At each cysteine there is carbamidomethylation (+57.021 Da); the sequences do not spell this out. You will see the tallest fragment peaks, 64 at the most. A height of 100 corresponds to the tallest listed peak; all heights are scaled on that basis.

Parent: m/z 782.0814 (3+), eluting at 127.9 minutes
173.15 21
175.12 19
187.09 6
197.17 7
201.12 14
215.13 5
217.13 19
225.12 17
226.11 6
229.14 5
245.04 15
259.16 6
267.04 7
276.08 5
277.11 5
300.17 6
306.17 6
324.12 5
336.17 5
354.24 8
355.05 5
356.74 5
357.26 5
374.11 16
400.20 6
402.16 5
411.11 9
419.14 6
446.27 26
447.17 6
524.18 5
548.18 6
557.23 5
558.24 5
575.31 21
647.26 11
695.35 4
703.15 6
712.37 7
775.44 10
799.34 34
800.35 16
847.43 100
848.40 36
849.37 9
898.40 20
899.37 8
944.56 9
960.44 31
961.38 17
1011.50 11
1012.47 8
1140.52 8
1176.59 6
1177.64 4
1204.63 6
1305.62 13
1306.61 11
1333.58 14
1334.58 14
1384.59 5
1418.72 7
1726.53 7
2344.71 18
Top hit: SLVERFDIPFELVSHEGLTR [0.99]
Mods: none
Theoretical neutral mass: 2343.2223 Da
Mass error: +0.0 ppm
Explained intensity: 66%
Organism: Escherichia coli
Measured neutral mass: 2343.222 Da
Order taken from the database: S1-L2, E4-D7, P9-F10, G17-L18
Marked peaks:
| m/z | ion |
|---|---|
| 173.15 | a2 |
| 175.12 | y1 |
| 201.12 | b2 |
| 259.16 | y2-NH3 |
| 276.08 | y2 |
| 300.17 | b3 |
| 356.74 | y6++ |
| 400.20 | y7++ |
| 411.11 | b4-H2O |
| 446.27 | y4 |
| 447.17 | y4 M+1 |
| 557.23 | y5-H2O |
| 558.24 | y5-NH3 |
| 575.31 | y5 |
| 695.35 | y6-NH3 |
| 712.37 | y6 |
| 799.34 | y7 |
| 800.35 | y7 M+1 |
| 847.43 | b7 |
| 848.40 | b7 M+1 |
| 898.40 | y8 |
| 899.37 | y8 M+1 |
| 960.44 | b8 |
| 961.38 | b8 M+1 |
| 1011.50 | y9 |
| 1012.47 | y9 M+1 |
| 1140.52 | y10 |
| 1204.63 | b10 |
| 1305.62 | a11 |
| 1333.58 | b11 |
| 1334.58 | b11 M+1 |
| 1384.59 | y12 |

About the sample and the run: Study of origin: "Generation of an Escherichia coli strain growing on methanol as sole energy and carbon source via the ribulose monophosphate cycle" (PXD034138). The sample is from Escherichia coli. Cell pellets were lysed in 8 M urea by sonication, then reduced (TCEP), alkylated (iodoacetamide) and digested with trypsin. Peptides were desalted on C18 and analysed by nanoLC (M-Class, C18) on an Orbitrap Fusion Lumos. Sample conditions: material: cells. Enzymatic digestion was performed using trypsin. Data were collected on Orbitrap Fusion Lumos. Fragment m/z values are accurate only to about 0.5.